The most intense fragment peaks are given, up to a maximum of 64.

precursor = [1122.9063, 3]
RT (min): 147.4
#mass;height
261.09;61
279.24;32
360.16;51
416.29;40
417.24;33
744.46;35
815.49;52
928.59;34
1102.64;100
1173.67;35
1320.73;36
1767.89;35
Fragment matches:
y4: 416.29
y7 +SQI: 744.46
y8 +A: 815.49
y9 +I: 928.59
y11 +SS: 1102.64
y12 +A: 1173.67
y13 +F: 1320.73
b2 +ME: 261.09
b3 +V: 360.16
b17-H2O: 1767.89
Suggested sequence: MEVLDYPLLANNNIGAGC(+57.02)TFASSIASQIVLGK - 90%
Modifications: carbamidomethylation on C18; Bonds covered: 9 of 31; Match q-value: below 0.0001; Residues the ladder does not order: M1-E2, L4-T19, S26-I28, V29-K32

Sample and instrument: Sample organism: Streptococcus mutans serotype C. Conditions of this sample: material: cytoplasmic membrane; medium: Terleckyj defined medium; genotype: sfp deletion. Digestion: trypsin. Mass spectrometer used: Q Exactive HF.